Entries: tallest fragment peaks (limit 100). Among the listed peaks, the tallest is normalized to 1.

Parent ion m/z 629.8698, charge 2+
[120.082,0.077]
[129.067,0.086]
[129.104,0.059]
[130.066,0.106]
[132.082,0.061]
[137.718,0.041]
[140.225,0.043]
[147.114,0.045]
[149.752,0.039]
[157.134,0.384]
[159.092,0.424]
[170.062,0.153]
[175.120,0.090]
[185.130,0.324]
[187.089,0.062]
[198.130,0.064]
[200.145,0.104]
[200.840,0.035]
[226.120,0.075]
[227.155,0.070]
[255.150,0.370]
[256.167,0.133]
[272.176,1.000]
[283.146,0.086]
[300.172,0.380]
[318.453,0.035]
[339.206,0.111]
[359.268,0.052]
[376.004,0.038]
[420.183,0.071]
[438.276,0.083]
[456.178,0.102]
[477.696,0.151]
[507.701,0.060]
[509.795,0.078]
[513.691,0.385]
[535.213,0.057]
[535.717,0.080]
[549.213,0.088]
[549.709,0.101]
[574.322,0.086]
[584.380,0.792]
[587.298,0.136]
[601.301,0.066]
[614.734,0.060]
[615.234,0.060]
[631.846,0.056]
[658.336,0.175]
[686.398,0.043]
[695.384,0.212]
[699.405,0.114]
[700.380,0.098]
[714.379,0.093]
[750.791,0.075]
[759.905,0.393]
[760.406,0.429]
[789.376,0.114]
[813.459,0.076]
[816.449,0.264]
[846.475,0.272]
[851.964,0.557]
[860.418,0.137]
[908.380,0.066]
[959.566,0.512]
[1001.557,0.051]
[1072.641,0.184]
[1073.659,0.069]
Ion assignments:
F immonium 120.082
y(1)-H2O 129.104
y(1) 147.114
W immonium 159.092
a(2) 272.176
b(2) 300.172
int(PQL) 339.206
y(3) 359.268
int(PQLV) 438.276
y(5) 584.380
y(6) 699.405
y(7) 846.475
y(8) 959.566
y(9) 1072.641
What it could be: {"WLLFDPQLVK": 0.99}
Modified residues: none | Formula: C63H95N13O14 | Precursor mass error: +10.2 ppm | Bond coverage: 7 of 9 | Observed mass: 1257.725 Da

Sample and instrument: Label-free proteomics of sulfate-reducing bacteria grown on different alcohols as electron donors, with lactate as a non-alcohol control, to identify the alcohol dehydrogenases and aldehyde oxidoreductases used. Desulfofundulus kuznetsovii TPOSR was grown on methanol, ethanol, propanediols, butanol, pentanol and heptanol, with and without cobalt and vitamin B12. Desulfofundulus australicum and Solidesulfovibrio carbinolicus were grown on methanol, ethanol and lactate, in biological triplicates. The sample: material: cells; genotype: wild type; treatment: electron donor: ethanol; dose: 20 mM; medium: sulfate basal medium with cobalt and vitamin B12; time: mid-exponential phase. Protease: trypsin. Spectra from Orbitrap Exploris 480, fragmentation method HCD.